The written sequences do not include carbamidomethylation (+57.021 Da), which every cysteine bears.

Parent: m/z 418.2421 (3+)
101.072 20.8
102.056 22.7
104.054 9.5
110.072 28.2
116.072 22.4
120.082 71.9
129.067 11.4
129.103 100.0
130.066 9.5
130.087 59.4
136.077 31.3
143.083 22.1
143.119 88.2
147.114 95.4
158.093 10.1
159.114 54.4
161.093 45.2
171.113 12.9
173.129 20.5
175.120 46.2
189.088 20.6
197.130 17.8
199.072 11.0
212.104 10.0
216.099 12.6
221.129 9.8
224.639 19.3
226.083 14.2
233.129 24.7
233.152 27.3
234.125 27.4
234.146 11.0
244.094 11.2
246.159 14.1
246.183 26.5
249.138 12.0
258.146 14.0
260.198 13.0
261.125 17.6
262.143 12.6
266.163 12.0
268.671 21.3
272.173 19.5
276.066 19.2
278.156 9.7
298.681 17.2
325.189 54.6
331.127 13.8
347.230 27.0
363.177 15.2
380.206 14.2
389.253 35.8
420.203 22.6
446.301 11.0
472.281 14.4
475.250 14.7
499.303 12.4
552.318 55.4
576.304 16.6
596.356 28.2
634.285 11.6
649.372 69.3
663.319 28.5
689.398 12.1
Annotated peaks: 147.114 y1+ +K, 260.198 y2+ +I, 347.230 y3+ +S, 446.301 y4+ +V, 266.163 b2+ +KH, 380.206 b3+ +N, 129.103 y1-H2O+, 130.087 y1-NH3+, 249.138 b2-NH3+, 363.177 b3-NH3+, 102.056 imm. E, 110.072 imm. H
Best hit: KHNIAENVSIK
Posterior probability: 99%
Modifications: none
Molecular formula: C54H93N17O17
Calculated monoisotopic mass: 1251.6935 Da
Precursor error: +8.7 ppm
Share of listed intensity explained: 25%
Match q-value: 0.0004
Taxon: Candida albicans
Order not shown by the fragments: K1-H2, I4-N7

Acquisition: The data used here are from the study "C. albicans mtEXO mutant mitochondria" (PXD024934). In terms of species, the sample is from Candida albicans. Sample conditions: material: isolated mitochondria; extract: FASP trypsin digest. The enzyme used for digestion was trypsin. The instrument was LTQ Orbitrap Elite, and the fragmentation method was HCD.